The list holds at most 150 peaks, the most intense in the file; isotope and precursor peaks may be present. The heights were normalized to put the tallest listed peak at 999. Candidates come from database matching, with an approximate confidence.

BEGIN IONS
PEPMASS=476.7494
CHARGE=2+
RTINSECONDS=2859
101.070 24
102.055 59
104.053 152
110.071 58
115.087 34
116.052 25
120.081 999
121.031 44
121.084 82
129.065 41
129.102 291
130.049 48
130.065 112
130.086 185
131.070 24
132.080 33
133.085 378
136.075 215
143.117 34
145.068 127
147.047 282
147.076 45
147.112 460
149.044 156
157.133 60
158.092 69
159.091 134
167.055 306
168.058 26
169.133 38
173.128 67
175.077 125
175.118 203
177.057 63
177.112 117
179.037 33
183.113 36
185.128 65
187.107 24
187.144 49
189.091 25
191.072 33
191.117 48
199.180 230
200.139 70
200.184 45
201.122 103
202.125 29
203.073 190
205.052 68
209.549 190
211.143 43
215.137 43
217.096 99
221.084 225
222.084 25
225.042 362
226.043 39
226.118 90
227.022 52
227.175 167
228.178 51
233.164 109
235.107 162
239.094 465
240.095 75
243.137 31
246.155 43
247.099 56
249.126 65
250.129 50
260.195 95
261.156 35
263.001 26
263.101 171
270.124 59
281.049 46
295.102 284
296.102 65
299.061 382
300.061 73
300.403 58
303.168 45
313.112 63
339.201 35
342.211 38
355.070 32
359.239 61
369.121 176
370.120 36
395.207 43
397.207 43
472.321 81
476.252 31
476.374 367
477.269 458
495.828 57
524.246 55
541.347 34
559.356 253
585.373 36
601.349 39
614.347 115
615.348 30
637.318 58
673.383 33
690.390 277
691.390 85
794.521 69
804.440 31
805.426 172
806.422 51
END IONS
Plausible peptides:
#1 FDMSLLAR	very strong, 99%
Mods: none
Monoisotopic mass: 951.4848 Da
Precursor mass error: -0.6 ppm
Explained intensity: 23%
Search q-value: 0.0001
Observed mass: 951.484 Da
Residues whose order the peaks leave open: none
Peak annotations:
immonium F 120.081
y6 690.390
y5 559.356
y1 175.118
y7 805.426
b2 263.101
a2 235.107
immonium M 104.053
y6 isotope 691.390
immonium F isotope 121.084
y4 472.321
y1-NH3 158.092
y3 359.239
y2 246.155
y3-NH3 342.211
y5-H2O 541.347

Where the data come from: For digestion, trypsin was used. Spectrometer: Q Exactive HF.